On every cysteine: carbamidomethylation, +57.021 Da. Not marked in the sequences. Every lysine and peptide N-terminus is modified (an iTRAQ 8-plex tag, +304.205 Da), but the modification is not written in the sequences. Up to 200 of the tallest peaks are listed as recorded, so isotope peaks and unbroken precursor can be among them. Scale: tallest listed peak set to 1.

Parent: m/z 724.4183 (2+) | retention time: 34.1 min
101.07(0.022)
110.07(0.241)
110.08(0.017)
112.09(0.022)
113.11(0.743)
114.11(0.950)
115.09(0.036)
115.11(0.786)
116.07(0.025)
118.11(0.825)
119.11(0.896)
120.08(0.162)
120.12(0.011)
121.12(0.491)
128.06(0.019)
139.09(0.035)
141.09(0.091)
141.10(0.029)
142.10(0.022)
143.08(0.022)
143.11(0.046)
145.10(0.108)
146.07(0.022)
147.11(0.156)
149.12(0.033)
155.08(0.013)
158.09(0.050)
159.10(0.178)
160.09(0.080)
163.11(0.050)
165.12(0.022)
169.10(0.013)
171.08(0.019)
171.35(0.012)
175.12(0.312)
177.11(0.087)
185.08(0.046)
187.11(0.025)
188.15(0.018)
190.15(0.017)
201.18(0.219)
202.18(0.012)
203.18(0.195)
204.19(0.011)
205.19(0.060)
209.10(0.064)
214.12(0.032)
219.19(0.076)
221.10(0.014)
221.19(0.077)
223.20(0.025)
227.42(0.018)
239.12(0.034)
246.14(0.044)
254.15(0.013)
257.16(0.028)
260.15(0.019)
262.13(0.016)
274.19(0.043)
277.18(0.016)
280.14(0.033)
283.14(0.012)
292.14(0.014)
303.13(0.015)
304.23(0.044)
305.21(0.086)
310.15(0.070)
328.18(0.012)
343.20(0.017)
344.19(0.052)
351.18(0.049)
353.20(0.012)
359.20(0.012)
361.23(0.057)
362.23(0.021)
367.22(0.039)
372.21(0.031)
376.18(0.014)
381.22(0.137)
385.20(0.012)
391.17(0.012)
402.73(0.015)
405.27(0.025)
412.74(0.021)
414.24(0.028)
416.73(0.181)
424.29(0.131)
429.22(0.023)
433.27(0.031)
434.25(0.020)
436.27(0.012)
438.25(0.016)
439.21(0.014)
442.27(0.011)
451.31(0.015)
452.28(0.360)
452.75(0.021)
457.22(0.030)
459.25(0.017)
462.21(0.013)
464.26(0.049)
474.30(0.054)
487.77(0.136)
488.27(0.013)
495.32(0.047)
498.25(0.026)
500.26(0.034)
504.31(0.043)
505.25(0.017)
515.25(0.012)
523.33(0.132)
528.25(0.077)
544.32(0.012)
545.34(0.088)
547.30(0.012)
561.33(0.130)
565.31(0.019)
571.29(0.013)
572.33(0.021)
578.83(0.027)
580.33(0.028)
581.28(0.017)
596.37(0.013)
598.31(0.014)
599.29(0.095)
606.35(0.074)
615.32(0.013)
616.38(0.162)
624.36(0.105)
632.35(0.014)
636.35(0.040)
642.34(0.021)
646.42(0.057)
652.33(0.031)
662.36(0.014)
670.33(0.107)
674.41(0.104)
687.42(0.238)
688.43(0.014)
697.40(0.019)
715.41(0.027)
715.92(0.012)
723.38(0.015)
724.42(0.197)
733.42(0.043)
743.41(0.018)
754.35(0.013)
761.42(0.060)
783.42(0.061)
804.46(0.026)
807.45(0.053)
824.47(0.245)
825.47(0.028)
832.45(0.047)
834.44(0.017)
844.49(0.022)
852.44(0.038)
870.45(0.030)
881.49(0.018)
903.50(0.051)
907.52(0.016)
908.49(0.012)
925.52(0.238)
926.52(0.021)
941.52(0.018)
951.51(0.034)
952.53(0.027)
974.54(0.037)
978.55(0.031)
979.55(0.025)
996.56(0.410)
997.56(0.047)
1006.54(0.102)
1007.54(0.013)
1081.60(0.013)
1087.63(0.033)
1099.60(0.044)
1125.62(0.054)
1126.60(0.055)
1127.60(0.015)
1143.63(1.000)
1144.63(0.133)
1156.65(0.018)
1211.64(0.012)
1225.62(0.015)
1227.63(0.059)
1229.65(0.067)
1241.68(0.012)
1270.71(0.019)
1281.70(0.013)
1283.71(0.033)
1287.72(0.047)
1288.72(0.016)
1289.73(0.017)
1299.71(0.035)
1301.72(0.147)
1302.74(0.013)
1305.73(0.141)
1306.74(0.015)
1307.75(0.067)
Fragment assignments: 114.11 tag reporter, 119.11 tag reporter, 118.11 tag reporter, 115.11 tag reporter, 113.11 tag reporter, 121.12 tag reporter, 996.56 y10, 452.28 b1, 175.12 y1, 824.47 y8, 110.07 imm. H, 687.42 y7, 925.52 y9, 724.42 parent^2+, 416.73 b5^2+, 616.38 y6, 487.77 b7^2+, 523.33 b2, 424.29 a1, 624.36 b3, 545.34 y5, 606.35 b3-H2O, 310.15 internal ATH, 209.10 internal HA, 761.42 b4, 361.23 y3, 474.30 y4, 807.45 y8-NH3, 344.19 y3-NH3, 903.50 b6, 158.09 y1-NH3, 351.18 internal HAAA, 495.32 a2, 832.45 b5, 997.56 y10 M+1, 274.19 y2, 974.54 b7, 115.09 internal AA-CO, 239.12 internal TH, 280.14 internal HAA, 1087.63 b8, 214.12 internal AAA, 978.55 y10-H2O, 257.16 y2-NH3, 825.47 y8 M+1, 715.41 parent-H2O^2+, 578.83 b9-H2O^2+, 979.55 y10-NH3, 187.11 internal SV, 112.09 imm. R-NH3, 143.08 internal AA, 926.52 y9 M+1, 362.23 y3 M+1, 412.74 y8^2+, 1156.65 b9-H2O, 743.41 b4-H2O, 343.20 internal AALS, 907.52 y9-H2O, 292.14 internal ATH-H2O, 221.10 internal TH-H2O, 596.37 a3, 488.27 b7^2+ M+1, 169.10 internal SV-H2O, 544.32 b8^2+, 908.49 y9-NH3, 120.12 tag reporter
Call: FATHAAALSVR 0.99
Elemental formula: C58[13C]7H106N19[15N]O17
Theoretical neutral mass: 1446.8250 Da
Precursor error: -2.0 ppm
Share of listed intensity explained: 59%

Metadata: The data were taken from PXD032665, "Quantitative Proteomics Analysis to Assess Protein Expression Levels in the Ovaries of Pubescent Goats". The sample is from Capra hircus. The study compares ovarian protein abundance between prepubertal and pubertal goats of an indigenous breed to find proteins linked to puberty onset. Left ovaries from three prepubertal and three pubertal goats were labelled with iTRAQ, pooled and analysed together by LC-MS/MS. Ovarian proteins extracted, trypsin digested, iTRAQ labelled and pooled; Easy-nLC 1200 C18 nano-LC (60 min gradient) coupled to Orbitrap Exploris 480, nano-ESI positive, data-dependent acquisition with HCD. Conditions of this sample: strain: Anhui white goat; material: ovary; itraq mix: prepubertal and pubertal ovaries. Cleaved with trypsin.